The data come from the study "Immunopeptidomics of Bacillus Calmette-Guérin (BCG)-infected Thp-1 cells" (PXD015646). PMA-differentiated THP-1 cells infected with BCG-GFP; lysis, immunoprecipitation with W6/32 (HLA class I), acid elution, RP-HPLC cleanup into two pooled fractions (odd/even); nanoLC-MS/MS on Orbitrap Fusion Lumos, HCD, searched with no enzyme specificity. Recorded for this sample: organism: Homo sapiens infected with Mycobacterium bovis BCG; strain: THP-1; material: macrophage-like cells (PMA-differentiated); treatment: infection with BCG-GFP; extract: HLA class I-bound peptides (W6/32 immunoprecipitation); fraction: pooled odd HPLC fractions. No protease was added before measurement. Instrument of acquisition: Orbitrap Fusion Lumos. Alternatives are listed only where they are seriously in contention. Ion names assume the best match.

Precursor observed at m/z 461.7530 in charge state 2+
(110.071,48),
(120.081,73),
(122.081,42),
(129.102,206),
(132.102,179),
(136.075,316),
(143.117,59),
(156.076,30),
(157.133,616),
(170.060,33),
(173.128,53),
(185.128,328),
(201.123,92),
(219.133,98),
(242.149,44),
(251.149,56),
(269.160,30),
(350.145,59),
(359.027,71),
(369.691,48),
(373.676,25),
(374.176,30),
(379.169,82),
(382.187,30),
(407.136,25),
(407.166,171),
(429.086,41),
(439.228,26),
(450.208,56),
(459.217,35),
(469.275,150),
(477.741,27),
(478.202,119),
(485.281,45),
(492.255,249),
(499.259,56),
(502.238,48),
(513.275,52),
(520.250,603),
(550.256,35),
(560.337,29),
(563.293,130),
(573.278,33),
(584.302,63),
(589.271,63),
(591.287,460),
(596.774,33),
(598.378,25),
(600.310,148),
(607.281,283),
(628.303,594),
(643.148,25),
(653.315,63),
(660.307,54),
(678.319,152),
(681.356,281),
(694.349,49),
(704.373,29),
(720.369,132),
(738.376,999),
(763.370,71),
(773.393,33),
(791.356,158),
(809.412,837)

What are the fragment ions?
110.07 is imm(H), 132.10 is y1, 157.13 is a2, 185.13 is b2, 201.12 is y2-H2O, 219.13 is y2, 242.15 is b3, 251.15 is internal HL, 350.15 is internal PDH, 369.69 is y7 2+, 407.17 is internal GPDH, 469.28 is y4, 550.26 is internal PDHLS, 563.29 is a6, 573.28 is b6-H2O, 584.30 is y5, 591.29 is b6, 681.36 is y6, 704.37 is b7, 720.37 is y7-H2O, 738.38 is y7, 773.39 is b8-H2O, 809.41 is y8

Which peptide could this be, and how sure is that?
- LAGPDHLSL - 99%